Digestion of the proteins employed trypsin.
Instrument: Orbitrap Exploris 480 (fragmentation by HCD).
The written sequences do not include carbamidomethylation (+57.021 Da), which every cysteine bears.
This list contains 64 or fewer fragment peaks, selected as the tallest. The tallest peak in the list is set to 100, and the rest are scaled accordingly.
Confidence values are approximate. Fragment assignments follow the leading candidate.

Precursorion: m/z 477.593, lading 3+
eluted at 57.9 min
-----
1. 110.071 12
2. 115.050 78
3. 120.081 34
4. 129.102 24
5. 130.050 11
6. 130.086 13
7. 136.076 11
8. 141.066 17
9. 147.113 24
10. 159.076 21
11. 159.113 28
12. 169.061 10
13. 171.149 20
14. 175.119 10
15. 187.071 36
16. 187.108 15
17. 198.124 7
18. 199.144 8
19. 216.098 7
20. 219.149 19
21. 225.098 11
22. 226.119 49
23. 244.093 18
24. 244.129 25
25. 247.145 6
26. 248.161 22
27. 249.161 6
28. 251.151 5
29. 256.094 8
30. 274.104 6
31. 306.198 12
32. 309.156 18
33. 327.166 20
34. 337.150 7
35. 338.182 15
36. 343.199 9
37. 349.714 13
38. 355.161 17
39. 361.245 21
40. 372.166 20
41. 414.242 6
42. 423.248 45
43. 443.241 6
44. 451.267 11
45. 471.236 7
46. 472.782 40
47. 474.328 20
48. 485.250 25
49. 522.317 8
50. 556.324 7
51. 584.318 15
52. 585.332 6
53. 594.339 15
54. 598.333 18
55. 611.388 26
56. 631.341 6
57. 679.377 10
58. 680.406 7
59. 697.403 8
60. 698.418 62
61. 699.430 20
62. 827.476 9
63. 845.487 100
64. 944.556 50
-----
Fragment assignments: 110.071 immonium H, 115.050 b2, 120.081 immonium F, 129.102 y1-H2O, 130.086 y1-NH3, 147.113 y1, 159.076 int GE-CO, 159.113 int SV-CO, 169.061 int GE-H2O, 171.149 int VV-CO, 187.071 int GE, 187.108 int SV, 199.144 int VV, 216.098 a3, 219.149 int VF-CO, 225.098 int SH, 226.119 int GSV-H2O, 244.093 b3, 244.129 int GSV, 247.145 int VF, 248.161 y2, 251.151 int HI, 256.094 int EGS-H2O, 274.104 int EGS, 306.198 y5^2, 338.182 int SHI, 343.199 int GSVV, 349.714 y6^2, 361.245 y3, 372.166 int FSH, 414.242 y7-H2O^2, 423.248 y7^2, 451.267 int SHIL, 471.236 int VFSH, 472.782 y8^2, 474.328 y4, 485.250 int FSHI, 522.317 y9^2, 585.332 y11-H2O^2, 594.339 y11^2, 611.388 y5, 680.406 y6-H2O, 698.418 y6, 827.476 y7-H2O, 845.487 y7, 944.556 y8
Top candidate: GGEGSVVFSHILTK
Estimated probability: 99%
Could also be: none found
PTMs: none
Monoisotopic mass: 1429.7565 Da
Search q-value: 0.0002
Measured neutral mass: 1429.757 Da
Order not shown by the fragments: G4-S5